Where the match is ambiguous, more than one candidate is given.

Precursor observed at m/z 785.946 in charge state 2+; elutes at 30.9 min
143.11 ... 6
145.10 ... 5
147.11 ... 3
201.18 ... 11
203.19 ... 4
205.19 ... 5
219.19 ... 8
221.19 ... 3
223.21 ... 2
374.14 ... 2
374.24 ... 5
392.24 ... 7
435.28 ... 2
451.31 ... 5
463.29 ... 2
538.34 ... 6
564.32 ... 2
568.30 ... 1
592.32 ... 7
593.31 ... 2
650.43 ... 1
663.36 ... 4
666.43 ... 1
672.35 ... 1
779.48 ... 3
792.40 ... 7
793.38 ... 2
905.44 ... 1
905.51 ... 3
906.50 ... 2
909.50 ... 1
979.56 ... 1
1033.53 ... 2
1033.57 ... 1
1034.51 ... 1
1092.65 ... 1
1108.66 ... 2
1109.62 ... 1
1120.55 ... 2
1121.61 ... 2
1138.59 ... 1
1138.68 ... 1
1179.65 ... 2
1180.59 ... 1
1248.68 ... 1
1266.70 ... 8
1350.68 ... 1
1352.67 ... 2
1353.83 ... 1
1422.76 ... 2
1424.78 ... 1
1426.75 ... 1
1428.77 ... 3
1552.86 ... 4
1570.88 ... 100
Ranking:
- [iTRAQ8plex]-SAEAELQSK[iTRAQ8plex] 99%
Modified residues: an iTRAQ 8-plex tag on the N-terminus and an iTRAQ 8-plex tag on K9
Molecular formula: C53[13C]14H115N17[15N]2O23
Theoretical neutral mass: 1569.8824 Da
Share of listed intensity explained: 59%
Cleavages seen: 7 of 8
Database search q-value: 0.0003
Taxon: Homo sapiens
Order not fixed by the main ion series: L6-Q7
Matched peaks: {"precursor": 1570.88, "b3": 592.32, "b1": 392.24, "b5": 792.40, "y2": 538.34, "y1": 451.31, "b4": 663.36, "y4": 779.48, "b7": 1033.53, "a2": 435.28, "b2": 463.29, "a3": 564.32, "b8": 1120.55, "y8": 1179.65, "y6": 979.56}

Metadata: Organism: Homo sapiens. Experimental condition: strain: Calu-3; material: cells. The digest was prepared with trypsin. The instrument in this experiment was TripleTOF 5600.